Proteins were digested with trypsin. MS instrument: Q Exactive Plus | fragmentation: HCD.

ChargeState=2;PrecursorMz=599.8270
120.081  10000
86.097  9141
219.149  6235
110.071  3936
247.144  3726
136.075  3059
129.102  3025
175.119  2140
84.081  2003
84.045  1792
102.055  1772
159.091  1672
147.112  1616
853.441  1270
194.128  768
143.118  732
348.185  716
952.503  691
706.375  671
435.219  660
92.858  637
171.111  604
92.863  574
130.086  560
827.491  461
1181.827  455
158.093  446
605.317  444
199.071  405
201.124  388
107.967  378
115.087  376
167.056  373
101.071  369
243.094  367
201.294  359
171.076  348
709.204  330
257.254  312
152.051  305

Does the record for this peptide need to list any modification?
No modifications to list.

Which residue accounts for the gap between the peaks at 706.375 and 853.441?
With a residue mass of 147.068, phenylalanine (F) matches the gap of 147.066.

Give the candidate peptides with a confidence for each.
FVVFTGLSGSGK
P(correct): 0.99
Other possibilities: none found

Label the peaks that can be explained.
{"120.081": "immonium F", "86.097": "immonium L/I", "219.149": "a2", "247.144": "b2", "129.102": "y1-H2O", "84.081": "immonium K-NH3", "147.112": "y1", "853.441": "y9", "143.118": "internal GL-CO", "348.185": "y4", "952.503": "y10", "706.375": "y8", "435.219": "y5", "171.111": "internal GL", "130.086": "y1-NH3", "605.317": "y7", "201.124": "internal LS"}

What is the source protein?
UvrABC system protein A (uvrA, A0A9W6GVN1, Methylocystis echinoides), residues 49 to 60.